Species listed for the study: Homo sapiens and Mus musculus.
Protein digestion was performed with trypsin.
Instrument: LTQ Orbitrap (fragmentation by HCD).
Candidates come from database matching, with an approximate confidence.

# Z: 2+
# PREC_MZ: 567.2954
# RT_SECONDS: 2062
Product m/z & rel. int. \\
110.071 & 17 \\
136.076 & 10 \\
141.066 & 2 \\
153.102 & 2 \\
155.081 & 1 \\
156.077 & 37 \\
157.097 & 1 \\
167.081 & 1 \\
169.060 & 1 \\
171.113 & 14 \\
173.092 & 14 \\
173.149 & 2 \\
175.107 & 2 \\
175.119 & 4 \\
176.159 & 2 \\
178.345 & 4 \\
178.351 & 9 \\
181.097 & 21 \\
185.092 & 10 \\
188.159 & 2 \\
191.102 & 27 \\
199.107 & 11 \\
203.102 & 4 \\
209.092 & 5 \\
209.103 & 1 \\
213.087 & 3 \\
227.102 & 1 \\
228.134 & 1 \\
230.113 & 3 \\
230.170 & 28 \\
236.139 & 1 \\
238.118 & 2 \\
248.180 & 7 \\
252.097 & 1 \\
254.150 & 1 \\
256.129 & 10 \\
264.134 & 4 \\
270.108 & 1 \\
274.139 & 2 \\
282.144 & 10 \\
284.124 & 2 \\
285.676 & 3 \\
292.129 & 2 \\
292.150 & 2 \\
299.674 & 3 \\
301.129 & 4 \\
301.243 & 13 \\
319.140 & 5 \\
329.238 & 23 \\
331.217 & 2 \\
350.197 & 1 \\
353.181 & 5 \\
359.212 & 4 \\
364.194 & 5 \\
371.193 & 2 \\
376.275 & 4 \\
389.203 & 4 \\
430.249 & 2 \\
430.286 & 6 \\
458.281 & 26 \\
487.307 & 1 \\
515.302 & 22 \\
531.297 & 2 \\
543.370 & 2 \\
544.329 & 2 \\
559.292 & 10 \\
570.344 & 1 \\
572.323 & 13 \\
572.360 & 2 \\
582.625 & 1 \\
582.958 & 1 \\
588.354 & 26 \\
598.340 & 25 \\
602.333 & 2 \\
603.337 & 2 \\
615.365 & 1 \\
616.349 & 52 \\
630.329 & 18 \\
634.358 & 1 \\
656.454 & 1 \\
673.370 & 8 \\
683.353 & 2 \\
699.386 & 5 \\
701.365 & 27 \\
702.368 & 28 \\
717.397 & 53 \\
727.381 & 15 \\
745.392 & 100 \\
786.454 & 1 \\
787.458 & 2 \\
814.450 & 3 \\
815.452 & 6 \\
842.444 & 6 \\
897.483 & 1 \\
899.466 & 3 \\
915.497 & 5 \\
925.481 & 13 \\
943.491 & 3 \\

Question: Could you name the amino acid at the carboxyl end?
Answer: A (alanine).

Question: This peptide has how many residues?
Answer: The peptide is 9 residues long.

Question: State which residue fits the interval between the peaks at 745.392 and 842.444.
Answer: The peaks are 97.052 apart, matching proline (P) with residue mass 97.053.

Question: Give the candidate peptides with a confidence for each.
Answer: (+229.16)-VEGTEPTTA
Reliability: 99%

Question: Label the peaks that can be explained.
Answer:
745.39 → b5
717.40 → a5
616.35 → b4
230.17 → cleaved tag
191.10 → y2
458.28 → b2
588.35 → a4
598.34 → b4-H2O
329.24 → b1
515.30 → b3
181.10 → internal PT-H2O
727.38 → b5-H2O
173.09 → y2-H2O
171.11 → internal PT-CO
301.24 → a1
925.48 → b7-H2O
199.11 → internal PT
185.09 → internal TT-H2O
430.29 → a2
842.44 → b6
209.09 → internal EP-H2O
915.50 → a7
389.20 → y4
203.10 → internal TT
814.45 → a6
943.49 → b7
175.11 → internal TT-CO
292.15 → y3
371.19 → y4-H2O
274.14 → y3-H2O
487.31 → a3
227.10 → internal EP

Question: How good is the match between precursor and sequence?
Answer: By calculation the m/z is 567.2980, which means an error of -4.6 ppm.

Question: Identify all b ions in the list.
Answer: b1, b2, b3, b4, b5, b6 and b7.